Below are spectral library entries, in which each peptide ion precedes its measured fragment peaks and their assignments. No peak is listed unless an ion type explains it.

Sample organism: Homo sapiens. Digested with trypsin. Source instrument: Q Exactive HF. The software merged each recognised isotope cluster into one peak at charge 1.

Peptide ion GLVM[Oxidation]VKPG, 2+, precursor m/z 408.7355
[171.113:55] [b_2]
[173.092:100] [y_2]
[270.181:19] [b_3]
[301.187:40] [y_3]
[375.206:23] [int(M[Oxidation]VK)]
[400.255:23] [y_4]
[417.216:7] [b_4]
[452.286:7] [b_5-CH4SO]
[474.275:6] [int(VM[Oxidation]VK)]
[483.296:13] [y_5-CH4SO]
[547.291:65] [y_5]
[582.360:57] [y_6-CH4SO]
[646.357:53] [y_6]
Certainty: near certain, 99%

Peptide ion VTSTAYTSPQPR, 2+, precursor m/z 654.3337
[145.097:4] [int(TA-CO)]
[161.092:5] [int(TS-CO)]
[171.076:16] [int(TS-H2O)]
[173.091:5] [int(TA)]
[173.128:27] [a_2]
[175.119:10] [y_1]
[183.113:13] [b_2-H2O]
[189.087:5] [int(TS)]
[201.123:22] [b_2]
[226.118:7] [int(PQ)]
[255.143:12] [y_2-NH3]
[270.144:9] [b_3-H2O]
[272.172:11] [y_2]
[361.171:3] [int(TSTA)]
[371.192:3] [b_4-H2O]
[480.256:7] [y_4-NH3]
[497.283:31] [y_4]
[501.751:3] [y_9-H2O(2+)]
[567.285:3] [y_5-NH3]
[584.315:39] [y_5]
[685.362:72] [y_6]
[831.404:3] [y_7-NH3]
[848.425:100] [y_7]
[919.463:53] [y_8]
[1020.515:15] [y_9]
[1107.540:56] [y_10]
[1208.582:8] [y_11]
[1307.661:13] [parent]
Certainty: near certain, 99%